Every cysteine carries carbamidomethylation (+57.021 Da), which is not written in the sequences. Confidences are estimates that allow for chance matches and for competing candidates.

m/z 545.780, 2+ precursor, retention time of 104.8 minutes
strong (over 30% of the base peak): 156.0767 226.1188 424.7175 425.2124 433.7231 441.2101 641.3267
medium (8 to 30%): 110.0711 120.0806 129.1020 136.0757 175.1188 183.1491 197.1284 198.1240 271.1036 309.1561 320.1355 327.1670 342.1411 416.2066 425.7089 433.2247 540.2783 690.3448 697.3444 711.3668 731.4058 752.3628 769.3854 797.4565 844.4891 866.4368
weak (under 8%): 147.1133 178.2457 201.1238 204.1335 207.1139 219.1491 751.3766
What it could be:
1) [-17.0265]-QIPQTVVADH - 99%
Formula: C48H75N13O16
Theoretical neutral mass: 1089.5455 Da
Cleavages seen: 8 of 9
Residues the ladder does not order: Q1-I2
Annotation: 433.7231 [y(8)++], 641.3267 [y(6)], 226.1188 [int PQ], 425.2124 [y(8)-NH3++], 441.2101 [y(4)], 424.7175 [y(8)-H2O++], 156.0767 [y(1)], 342.1411 [y(3)], 271.1036 [y(2)], 540.2783 [y(5)], 769.3854 [y(7)], 327.1670 [int PQT], 752.3628 [y(7)-NH3], 197.1284 [a(2)], 309.1561 [int PQT-H2O], 731.4058 [b(7)-H2O], 198.1240 [int PQ-CO], 110.0711 [imm(H)], 866.4368 [y(8)], 201.1238 [int TV], 751.3766 [y(7)-H2O], 207.1139 [b(2)-H2O]

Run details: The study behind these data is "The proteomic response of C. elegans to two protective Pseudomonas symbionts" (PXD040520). The sample under study is from Caenorhabditis elegans. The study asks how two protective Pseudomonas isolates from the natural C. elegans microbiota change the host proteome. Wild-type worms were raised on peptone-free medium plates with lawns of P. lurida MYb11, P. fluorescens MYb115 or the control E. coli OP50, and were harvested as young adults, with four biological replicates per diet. Sample details: material: whole body; genotype: wild type; treatment: Escherichia coli OP50 (control); time: 12 h post L4 (young adult); medium: peptone-free medium plates. Digestion was done with trypsin. For these measurements the instrument was Orbitrap Fusion Lumos and fragmentation was done by HCD.